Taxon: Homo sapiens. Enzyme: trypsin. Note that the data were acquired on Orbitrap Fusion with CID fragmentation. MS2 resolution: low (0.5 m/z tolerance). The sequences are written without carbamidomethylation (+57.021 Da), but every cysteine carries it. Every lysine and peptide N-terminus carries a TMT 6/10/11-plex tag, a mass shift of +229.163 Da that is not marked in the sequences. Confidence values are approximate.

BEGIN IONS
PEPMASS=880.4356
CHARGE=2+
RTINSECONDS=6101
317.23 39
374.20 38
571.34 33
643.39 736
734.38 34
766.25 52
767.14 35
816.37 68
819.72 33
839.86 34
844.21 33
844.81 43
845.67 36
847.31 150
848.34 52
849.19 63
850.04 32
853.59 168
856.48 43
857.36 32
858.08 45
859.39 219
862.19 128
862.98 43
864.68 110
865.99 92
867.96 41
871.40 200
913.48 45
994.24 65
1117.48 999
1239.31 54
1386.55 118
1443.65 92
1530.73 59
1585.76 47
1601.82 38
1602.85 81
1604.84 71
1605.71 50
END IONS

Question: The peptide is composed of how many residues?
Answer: It contains 15 residues.

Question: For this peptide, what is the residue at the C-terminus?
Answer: That is arginine (R).

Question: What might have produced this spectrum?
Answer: SGPGDGFFSSAFQAR, 0.99

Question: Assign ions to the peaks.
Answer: b1 317.23, b5 643.39, y7 766.25, b7 847.31, b7 M+1 848.34, prec-H2O++ 871.40, y8 913.48, b8 994.24, y10 1117.48, b11 1239.31, y13 or b12 1386.55, y14 1443.65, b14 1585.76

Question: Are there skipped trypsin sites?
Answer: Count: 0.

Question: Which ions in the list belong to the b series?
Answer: b1, b5, b7, b8, b11 and b14.

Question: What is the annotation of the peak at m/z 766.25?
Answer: m/z: 766.25 | Ion: y7 | Description: the last 7 residues (SSAFQAR), charge 1+